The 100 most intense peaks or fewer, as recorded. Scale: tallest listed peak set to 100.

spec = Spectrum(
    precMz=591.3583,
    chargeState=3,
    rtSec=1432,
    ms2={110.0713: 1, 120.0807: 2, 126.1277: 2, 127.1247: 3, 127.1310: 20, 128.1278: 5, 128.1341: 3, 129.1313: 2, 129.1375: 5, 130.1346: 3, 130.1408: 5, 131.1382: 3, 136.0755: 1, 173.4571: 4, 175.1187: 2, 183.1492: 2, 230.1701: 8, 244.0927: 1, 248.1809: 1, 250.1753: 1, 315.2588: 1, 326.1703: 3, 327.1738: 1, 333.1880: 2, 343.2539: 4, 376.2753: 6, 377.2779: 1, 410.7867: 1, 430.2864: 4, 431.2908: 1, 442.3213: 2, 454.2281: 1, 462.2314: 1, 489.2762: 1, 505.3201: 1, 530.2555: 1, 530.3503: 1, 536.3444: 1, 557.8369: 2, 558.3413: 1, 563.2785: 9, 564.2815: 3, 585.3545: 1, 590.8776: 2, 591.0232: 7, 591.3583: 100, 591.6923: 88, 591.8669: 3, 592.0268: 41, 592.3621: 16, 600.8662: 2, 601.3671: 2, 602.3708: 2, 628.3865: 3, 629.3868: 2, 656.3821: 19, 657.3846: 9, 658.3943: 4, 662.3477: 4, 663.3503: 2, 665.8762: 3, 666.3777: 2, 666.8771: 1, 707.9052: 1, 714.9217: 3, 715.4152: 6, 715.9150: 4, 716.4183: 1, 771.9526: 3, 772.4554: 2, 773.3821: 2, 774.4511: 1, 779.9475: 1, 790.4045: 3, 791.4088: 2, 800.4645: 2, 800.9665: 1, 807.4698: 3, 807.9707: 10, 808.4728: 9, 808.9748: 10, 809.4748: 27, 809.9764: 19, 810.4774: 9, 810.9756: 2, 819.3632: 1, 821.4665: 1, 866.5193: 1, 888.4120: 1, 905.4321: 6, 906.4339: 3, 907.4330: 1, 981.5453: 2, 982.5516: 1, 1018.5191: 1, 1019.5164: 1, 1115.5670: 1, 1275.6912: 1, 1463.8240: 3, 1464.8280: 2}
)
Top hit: [TMT6plex]-LVSEYMSK[TMT6plex]K[TMT6plex] [fairly confident, 90%]
PTMs: a TMT 6/10/11-plex tag on the N-terminus, a TMT 6/10/11-plex tag on K8 and a TMT 6/10/11-plex tag on K9
Chemical formula: C72[13C]12H141N14[15N]3O21S
Precursor mass error: +0.5 ppm
Share of listed intensity explained: 59%
Bonds covered: 6 of 8
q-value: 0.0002
From protein: Alcohol dehydrogenase class-3 (ADH5, P11766)
Location: 331-339
Taxon: Homo sapiens
Ions assigned:
376.2753  y1
410.7867  y3++
557.8369  y5++
665.8762  y7++
715.4152  y8++
343.2539  b1
442.3213  b2
821.4665  b5
315.2588  a1
585.3545  precursor-H2O+++
591.3583  precursor+++
136.0755  imm. Y
230.1701  cleaved tag
126.1277  reporter
127.1247  reporter
127.1310  reporter
128.1278  reporter
128.1341  reporter
129.1313  reporter
129.1375  reporter
130.1346  reporter
130.1408  reporter
131.1382  reporter
377.2779  y1 13C
558.3413  y5++ 13C
591.6923  precursor+++ 13C
592.0268  precursor+++ 13C2
592.3621  precursor+++ 13C3
666.3777  y7++ 13C
666.8771  y7++ 13C2
715.9150  y8++ 13C
716.4183  y8++ 13C2
Likely co-fragmented peptide: [TMT6plex]-ISPEPLDQVTESAR, charge 3, m/z 590.99; its peaks: y1 175.1187, y3 333.1880, b2 430.2864, y4 462.2314, y5 563.2785, b4 656.3821, y6 662.3477, y7 790.4045, b6 866.5193, y8 905.4321, b7 981.5453, y9 1018.5191, y10 1115.5670

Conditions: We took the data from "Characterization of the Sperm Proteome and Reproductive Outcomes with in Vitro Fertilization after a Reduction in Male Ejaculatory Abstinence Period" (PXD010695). The material is from Homo sapiens. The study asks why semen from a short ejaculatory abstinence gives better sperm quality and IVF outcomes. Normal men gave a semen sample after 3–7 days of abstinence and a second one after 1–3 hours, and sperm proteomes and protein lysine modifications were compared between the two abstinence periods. Conditions of this sample: material: sperm from semen; clinical group: normal. Proteins were digested with trypsin. Acquired on Orbitrap Fusion with HCD.